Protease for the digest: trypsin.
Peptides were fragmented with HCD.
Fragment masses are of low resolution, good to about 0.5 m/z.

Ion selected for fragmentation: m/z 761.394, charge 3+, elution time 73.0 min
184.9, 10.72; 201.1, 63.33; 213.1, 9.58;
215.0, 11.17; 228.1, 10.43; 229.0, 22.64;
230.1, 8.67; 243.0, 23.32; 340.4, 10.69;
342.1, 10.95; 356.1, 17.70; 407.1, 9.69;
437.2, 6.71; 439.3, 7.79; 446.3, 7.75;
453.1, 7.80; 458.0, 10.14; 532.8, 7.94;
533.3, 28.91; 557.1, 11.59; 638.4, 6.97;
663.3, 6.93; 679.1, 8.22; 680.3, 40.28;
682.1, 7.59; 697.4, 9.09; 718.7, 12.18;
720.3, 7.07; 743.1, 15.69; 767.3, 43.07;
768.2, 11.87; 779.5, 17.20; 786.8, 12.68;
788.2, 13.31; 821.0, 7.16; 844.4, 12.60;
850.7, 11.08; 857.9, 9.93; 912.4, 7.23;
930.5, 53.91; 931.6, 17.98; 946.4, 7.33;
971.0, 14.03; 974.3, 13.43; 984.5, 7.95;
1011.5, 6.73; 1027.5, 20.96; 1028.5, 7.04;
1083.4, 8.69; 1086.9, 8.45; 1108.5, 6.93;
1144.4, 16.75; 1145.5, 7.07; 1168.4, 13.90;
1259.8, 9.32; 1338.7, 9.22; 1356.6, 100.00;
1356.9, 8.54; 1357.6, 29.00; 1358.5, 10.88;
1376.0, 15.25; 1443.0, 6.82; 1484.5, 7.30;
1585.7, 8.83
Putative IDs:
1. DILDQITKPNDVYSFSLASR - 90%
Matched intensity: 40%
Bonds covered: 8 of 19
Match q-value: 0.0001
Observed mass: 2281.160 Da
Order not shown by the fragments: D1-I2, D4-N10, D11-V12, L17-R20
Labelled peaks: a2 at 201.1, b2 at 229.0, b3 at 342.1, b4-H2O at 439.3, y4 at 446.3, y5 at 533.3, y6-NH3 at 663.3, y6 at 680.3, y7 at 767.3, y7 13C at 768.2, y8-H2O at 912.4, y8 at 930.5, y8 13C at 931.6, y17++ at 971.0, y18++ at 1027.5, y10 at 1144.4, y10 13C at 1145.5, b14-NH3 at 1585.7